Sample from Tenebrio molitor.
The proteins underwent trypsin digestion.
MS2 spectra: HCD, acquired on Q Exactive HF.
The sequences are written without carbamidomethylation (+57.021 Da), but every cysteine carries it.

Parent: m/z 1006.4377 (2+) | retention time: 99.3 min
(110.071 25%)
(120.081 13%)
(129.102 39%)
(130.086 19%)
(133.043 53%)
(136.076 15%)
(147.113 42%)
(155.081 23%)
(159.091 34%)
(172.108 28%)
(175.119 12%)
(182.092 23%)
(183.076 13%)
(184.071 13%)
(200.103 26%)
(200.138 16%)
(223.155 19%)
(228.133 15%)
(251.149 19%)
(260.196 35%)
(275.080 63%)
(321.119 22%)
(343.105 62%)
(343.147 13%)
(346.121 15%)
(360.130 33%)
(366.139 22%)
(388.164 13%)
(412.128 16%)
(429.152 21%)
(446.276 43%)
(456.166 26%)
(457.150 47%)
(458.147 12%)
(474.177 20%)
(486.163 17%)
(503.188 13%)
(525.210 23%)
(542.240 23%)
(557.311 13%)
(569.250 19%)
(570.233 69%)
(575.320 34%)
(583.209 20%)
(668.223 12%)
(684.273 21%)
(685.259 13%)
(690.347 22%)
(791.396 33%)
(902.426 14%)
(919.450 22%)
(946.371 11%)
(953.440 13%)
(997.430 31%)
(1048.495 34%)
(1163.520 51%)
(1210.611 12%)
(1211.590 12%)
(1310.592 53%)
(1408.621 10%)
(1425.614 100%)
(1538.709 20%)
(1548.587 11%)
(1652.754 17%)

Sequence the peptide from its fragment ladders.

Precursor m/z = 1006.4377, charge = 2+, neutral mass = 2010.861 Da.

y series, C-terminal end first, starting from the mass of water plus a proton (19.018):
y1 147.113: +128.095 = K
y2 260.196: +113.083 = L/I
y3 446.276: +186.080 = W
y4 575.320: +129.044 = E
y5 690.347: +115.027 = D
y6 791.396: +101.049 = T
y7 919.450: +128.054 = Q
y8 1048.495: +129.045 = E
y9 1163.520: +115.025 = D
y10 1310.592: +147.072 = F
y11 1425.614: +115.022 = D
y12 1538.709: +113.095 = L/I
y13 1652.754: +114.045 = N
What remains between the final y ion and the whole peptide (MH+)? 359.11 = an unassigned stretch

b ions: N-terminus first, starting mass one proton (1.007):
b2 200.103: +199.096 = a mass that would fit A + Q
b3 360.130: +160.027 = C(+57.02)
b4 474.177: +114.047 = N

That gives {199.096}CNLDFDEQTDEWLK; these steps do not settle the rest. L = Leu or Ile.

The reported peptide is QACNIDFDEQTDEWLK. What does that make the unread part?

- QA: calculated 199.096, observed 199.096
The whole peptide comes to 2010.863 Da, against 2010.861 measured.

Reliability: firm
Ion assignments: {"y11+": 1425.614, "b5-NH3+": 570.233, "internal CN": 275.080, "b3-NH3+": 343.105, "y10+": 1310.592, "immonium C(cam)": 133.043, "y9+": 1163.520, "b4-NH3+": 457.150, "y3+": 446.276, "y1+": 147.113, "y1-H2O+": 129.102, "y2+": 260.196, "y8+": 1048.495, "immonium W": 159.091, "y4+": 575.320, "b3+": 360.130, "y6+": 791.396, "p-H2O++": 997.430, "a2+": 172.108, "b4-H2O+": 456.166, "b2+": 200.103, "b2-H2O+": 182.092, "y7+": 919.450, "y5+": 690.347, "b6-H2O+": 684.273, "b4+": 474.177, "y12+": 1538.709, "b5-H2O+": 569.250, "y1-NH3+": 130.086, "y13+": 1652.754, "internal NI-CO": 200.138, "internal NI": 228.133, "internal ACN": 346.121, "y7-NH3+": 902.426, "immonium F": 120.081, "internal CNID": 503.188, "b2-NH3+": 183.076, "y4-H2O+": 557.311, "internal CNI": 388.164, "b6-NH3+": 685.259, "b8-H2O+": 946.371, "b13-H2O+": 1548.587}